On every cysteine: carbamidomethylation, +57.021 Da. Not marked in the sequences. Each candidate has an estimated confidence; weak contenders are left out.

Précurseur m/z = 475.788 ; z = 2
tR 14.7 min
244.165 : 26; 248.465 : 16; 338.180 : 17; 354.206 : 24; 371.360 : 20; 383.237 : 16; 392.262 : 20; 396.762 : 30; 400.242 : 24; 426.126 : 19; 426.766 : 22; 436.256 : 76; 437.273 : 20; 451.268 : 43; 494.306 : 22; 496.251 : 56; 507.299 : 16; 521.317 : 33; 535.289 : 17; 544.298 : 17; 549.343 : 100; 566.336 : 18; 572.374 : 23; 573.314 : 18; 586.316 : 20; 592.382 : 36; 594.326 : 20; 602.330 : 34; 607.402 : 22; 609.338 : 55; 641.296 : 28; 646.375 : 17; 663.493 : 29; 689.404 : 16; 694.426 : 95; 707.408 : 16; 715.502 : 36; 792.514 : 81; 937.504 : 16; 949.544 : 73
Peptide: ASLKGHLPK [80%]
Precursor neutral mass: 949.561 Da
Peak annotations:
244.165 : 26 "y2"; 248.465 : 16 "none"; 338.180 : 17 "none"; 354.206 : 24 "none"; 371.360 : 20 "none"; 383.237 : 16 "none"; 392.262 : 20 "none"; 396.762 : 30 "y7^2+"; 400.242 : 24 "none"; 426.126 : 19 "none"; 426.766 : 22 "none"; 436.256 : 76 "none"; 437.273 : 20 "none"; 451.268 : 43 "none"; 494.306 : 22 "y4"; 496.251 : 56 "none"; 507.299 : 16 "none"; 521.317 : 33 "none"; 535.289 : 17 "none"; 544.298 : 17 "none"; 549.343 : 100 "none"; 566.336 : 18 "a6"; 572.374 : 23 "none"; 573.314 : 18 "none"; 586.316 : 20 "none"; 592.382 : 36 "none"; 594.326 : 20 "b6"; 602.330 : 34 "none"; 607.402 : 22 "none"; 609.338 : 55 "none"; 641.296 : 28 "none"; 646.375 : 17 "none"; 663.493 : 29 "none"; 689.404 : 16 "b7-H2O"; 694.426 : 95 "none"; 707.408 : 16 "b7"; 715.502 : 36 "none"; 792.514 : 81 "y7"; 937.504 : 16 "none"; 949.544 : 73 "none"

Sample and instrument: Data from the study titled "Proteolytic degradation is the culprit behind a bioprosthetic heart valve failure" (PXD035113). Sampled organism(s): Homo sapiens. Peptides were generated by digestion with trypsin. MS/MS acquired on maXis.